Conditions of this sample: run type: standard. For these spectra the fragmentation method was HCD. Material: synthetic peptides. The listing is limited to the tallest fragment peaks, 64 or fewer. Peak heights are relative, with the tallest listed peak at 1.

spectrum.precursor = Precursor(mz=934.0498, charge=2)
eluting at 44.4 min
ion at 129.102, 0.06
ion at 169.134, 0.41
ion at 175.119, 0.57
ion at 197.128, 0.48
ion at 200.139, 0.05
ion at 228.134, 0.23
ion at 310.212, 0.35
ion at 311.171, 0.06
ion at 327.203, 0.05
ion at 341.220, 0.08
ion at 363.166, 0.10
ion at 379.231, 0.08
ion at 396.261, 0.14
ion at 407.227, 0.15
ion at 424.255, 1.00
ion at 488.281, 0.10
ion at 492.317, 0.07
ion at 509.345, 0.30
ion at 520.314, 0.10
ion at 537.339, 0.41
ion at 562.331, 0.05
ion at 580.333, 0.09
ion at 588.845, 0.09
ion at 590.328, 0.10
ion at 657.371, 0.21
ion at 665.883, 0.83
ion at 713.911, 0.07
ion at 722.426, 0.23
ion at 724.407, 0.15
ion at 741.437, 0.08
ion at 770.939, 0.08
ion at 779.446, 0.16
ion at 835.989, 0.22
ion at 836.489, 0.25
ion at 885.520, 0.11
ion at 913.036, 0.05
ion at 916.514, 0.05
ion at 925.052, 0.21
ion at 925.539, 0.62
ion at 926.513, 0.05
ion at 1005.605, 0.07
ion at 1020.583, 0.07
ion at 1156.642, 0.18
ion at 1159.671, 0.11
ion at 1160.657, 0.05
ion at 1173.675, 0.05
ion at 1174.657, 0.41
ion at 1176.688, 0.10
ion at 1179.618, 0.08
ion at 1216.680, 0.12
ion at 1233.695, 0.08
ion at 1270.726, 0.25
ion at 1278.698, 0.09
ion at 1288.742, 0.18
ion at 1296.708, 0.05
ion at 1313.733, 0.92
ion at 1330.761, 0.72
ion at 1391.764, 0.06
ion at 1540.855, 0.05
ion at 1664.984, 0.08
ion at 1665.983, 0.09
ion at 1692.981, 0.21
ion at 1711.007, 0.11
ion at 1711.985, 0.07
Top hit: PVLNLPGPGPALPRALER
Assignment confidence: confident, 99%
Alternatives: nothing close
Modified residues: none | Chemical formula: C85H143N25O22 | Calculated mass: 1866.0840 Da | Precursor mass error: +0.6 ppm
Explained peaks: 424.255 = b4, 1313.733 = y13-NH3, 665.883 = y13++, 1330.761 = y13, 925.539 = parent-NH3++, 175.119 = y1, 197.128 = b2, 169.134 = a2, 537.339 = b5, 310.212 = b3, 509.345 = a5, 836.489 = y16++ M+1, 228.134 = int. LN, 722.426 = y14++, 835.989 = y16++, 657.371 = y13-NH3++, 1692.981 = b17, 925.052 = parent-H2O++, 779.446 = y15++, 407.227 = b4-NH3, 724.407 = y6-NH3, 396.261 = a4, 1216.680 = y12-NH3, 885.520 = y17++, 1176.688 = y11, 488.281 = y4, 520.314 = b5-NH3, 588.845 = y11++, 580.333 = y11-NH3++, 1665.983 = a17 M+1, 341.220 = int. LNL, 741.437 = y6, 1233.695 = y12, 770.939 = y15-NH3++, 379.231 = int. PALP, 1664.984 = a17, 713.911 = y14-NH3++, 1540.855 = y15-NH3, 200.139 = int. LN-CO, 327.203 = int. VLN